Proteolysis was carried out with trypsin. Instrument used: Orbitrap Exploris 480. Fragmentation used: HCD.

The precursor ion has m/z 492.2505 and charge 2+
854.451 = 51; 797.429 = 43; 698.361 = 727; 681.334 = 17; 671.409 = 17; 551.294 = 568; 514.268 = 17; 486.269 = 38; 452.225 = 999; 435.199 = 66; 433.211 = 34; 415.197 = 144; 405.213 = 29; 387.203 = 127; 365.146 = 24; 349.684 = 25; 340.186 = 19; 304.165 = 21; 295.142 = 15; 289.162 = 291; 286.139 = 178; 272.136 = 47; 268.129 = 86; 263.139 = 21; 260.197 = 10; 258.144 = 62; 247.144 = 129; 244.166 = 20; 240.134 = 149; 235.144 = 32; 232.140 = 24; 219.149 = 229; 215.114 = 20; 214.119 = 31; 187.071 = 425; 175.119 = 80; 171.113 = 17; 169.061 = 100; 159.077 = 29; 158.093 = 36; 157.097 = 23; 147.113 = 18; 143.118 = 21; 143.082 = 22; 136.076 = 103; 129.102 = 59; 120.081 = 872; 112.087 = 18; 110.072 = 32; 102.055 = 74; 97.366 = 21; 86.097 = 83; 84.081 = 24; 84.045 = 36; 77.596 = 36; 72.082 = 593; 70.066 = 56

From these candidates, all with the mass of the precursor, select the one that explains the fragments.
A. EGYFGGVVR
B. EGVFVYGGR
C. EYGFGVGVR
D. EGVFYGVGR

B: EGVFVYGGR.

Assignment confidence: very high
Ion assignments:
| m/z | ion |
|---|---|
| 175.119 | y1 |
| 232.140 | y2 |
| 289.162 | y3 |
| 452.225 | y4 |
| 551.294 | y5 |
| 698.361 | y6 |
| 349.684 | y6++ |
| 797.429 | y7 |
| 854.451 | y8 |
| 187.071 | b2 |
| 286.139 | b3 |
| 433.211 | b4 |
| 158.093 | y1-NH3 |
| 215.114 | y2-NH3 |
| 272.136 | y3-NH3 |
| 435.199 | y4-NH3 |
| 681.334 | y6-NH3 |
| 169.061 | b2-H2O |
| 268.129 | b3-H2O |
| 415.197 | b4-H2O |
| 514.268 | b5-H2O |
| 102.055 | a1 |
| 159.077 | a2 |
| 258.144 | a3 |
| 405.213 | a4 |
| 129.102 | internal GV-CO |
| 157.097 | internal GV |
| 219.149 | internal VF-CO |
| 235.144 | internal VY-CO |
| 247.144 | internal VF |
| 263.139 | internal VY |
| 304.165 | internal GVF |
| 72.082 | immonium V |
| 84.045 | immonium E-H2O |
| 112.087 | immonium R-NH3 |
| 120.081 | immonium F |
| 136.076 | immonium Y |